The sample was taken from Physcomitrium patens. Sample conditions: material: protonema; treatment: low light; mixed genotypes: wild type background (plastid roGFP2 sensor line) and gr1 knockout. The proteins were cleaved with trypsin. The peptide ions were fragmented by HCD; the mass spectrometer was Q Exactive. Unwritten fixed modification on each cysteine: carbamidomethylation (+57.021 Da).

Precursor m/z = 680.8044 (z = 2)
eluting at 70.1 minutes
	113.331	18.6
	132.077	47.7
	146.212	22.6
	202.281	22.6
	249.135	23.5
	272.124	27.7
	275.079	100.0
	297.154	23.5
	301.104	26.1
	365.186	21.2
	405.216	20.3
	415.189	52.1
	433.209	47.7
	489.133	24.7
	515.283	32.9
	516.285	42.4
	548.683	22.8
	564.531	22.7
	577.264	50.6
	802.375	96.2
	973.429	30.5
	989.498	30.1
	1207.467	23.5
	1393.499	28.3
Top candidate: NCIGNPGAPDSMK
Estimated probability: 0.90
Close rivals: none found
Mods: only the fixed ones
Formula: C54H89N17O20S2
Precursor error: +2.3 ppm
Share of listed intensity explained: 35%
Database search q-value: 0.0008
Protein match: Uncharacterized protein (LOC112287634, A0A2K1JZF7)
Residues: 374-386
Observed mass: 1359.594 Da
Stretches of unproven order: N1-C2, G4-N5, P6-A8, P9-D10, S11-K13
Peak identities:
275.079 → b2
365.186 → y3
577.264 → y5
802.375 → y8
973.429 → y10